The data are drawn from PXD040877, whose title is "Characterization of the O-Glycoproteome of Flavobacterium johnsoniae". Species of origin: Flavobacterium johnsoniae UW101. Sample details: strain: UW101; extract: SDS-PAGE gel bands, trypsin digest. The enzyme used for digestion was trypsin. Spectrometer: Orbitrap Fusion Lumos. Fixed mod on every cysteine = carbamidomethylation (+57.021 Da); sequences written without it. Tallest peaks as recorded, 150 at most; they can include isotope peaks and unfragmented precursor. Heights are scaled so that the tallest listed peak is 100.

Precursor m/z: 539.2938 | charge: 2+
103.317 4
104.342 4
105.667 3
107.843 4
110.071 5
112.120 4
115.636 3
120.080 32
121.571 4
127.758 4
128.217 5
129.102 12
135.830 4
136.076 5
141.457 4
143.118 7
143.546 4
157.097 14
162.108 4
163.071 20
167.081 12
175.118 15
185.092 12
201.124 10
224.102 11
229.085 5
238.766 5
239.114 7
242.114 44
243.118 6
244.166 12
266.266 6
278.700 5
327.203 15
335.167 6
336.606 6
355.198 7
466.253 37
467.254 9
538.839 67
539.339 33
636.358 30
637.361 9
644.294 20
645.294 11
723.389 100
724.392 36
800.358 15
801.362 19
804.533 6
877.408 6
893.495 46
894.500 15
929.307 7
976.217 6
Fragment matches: y1 +R 175.118; y4 +PGH 466.253; y6 +GL 636.358; y7 +S 723.389; y9 +GI 893.495; b2 +[Acetyl]-AA 185.092; b3 +G 242.114; b4 +I 355.198; b2-H2O 167.081; b3-H2O 224.102; a2 157.097; a4 327.203; internal IS 201.124; Imm-H 110.071; b3 iso1 243.118; y4 iso1 467.254; y6 iso1 637.361; y7 iso1 724.392; y9 iso1 894.500
Likeliest peptide: [Acetyl]-AAGISGLPGHR
Est. probability: 80%
Not ruled out: other - 20%